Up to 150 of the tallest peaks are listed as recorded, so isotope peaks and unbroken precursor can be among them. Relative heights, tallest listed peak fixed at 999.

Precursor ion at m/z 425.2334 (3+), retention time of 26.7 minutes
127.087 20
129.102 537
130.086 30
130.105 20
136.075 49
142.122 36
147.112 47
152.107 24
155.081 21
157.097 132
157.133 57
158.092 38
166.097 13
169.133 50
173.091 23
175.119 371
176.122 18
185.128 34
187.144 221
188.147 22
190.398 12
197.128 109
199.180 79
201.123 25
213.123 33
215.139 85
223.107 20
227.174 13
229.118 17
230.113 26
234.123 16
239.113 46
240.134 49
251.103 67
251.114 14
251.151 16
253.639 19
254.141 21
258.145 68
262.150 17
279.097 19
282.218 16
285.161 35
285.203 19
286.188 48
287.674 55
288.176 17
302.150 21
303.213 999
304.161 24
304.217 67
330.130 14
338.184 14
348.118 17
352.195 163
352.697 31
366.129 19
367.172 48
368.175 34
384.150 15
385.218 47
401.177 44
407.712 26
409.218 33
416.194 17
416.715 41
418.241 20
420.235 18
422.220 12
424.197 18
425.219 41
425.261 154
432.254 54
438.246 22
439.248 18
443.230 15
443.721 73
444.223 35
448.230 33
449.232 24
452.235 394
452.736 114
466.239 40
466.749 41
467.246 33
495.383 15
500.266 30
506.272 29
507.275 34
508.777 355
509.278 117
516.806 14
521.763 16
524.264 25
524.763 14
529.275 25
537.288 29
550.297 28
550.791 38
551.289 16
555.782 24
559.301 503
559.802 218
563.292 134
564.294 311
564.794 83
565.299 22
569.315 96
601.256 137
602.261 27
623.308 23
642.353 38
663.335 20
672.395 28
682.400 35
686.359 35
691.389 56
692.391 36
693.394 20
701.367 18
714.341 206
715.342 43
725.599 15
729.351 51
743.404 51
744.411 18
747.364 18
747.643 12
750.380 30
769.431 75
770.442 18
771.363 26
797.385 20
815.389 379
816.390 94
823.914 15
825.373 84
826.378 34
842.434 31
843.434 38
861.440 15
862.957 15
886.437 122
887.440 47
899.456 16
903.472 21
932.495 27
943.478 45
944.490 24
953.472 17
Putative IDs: {"[Carbamyl]-LTIAEERDKR": "99%"}
Error: -0.2 ppm | Matched intensity: 56% | Backbone bonds with an ion: 9 of 9 | Order taken from the database: none
Fragment matches: 175.119 y1; 303.213 y2; 418.241 y3; 287.674 y4++; 352.195 y5++; 416.715 y6++; 903.472 y7; 452.235 y7++; 508.777 y8++; 559.301 y9++; 157.097 b1; 258.145 b2; 158.092 y1-NH3; 285.203 y2-H2O; 286.188 y2-NH3; 686.359 y5-NH3; 407.712 y6-H2O++; 886.437 y7-NH3; 443.230 y7-H2O++; 443.721 y7-NH3++; 500.266 y8-NH3++; 550.791 y9-NH3++; 240.134 b2-H2O; 953.472 b8-H2O; 129.102 a1; 157.133 int. IA-CO; 185.128 int. IA; 187.144 int. TI-CO; 197.128 int. TI-H2O; 215.139 int. TI; 330.130 int. AEE; 401.177 int. ERD; 529.275 int. ERDK; 130.105 a1 M+1; 176.122 y1 M+1; 188.147 int. TI-CO M+1; 288.176 y4++ M+1; 304.217 y2 M+1; 352.697 y5++ M+1; 444.223 y7-NH3++ M+1; 452.736 y7++ M+1; 509.278 y8++ M+1; 551.289 y9-NH3++ M+1; 559.802 y9++ M+1; 887.440 y7-NH3 M+1

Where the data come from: Source organism: Homo sapiens. The sample was digested using trypsin. The fragments were produced by HCD.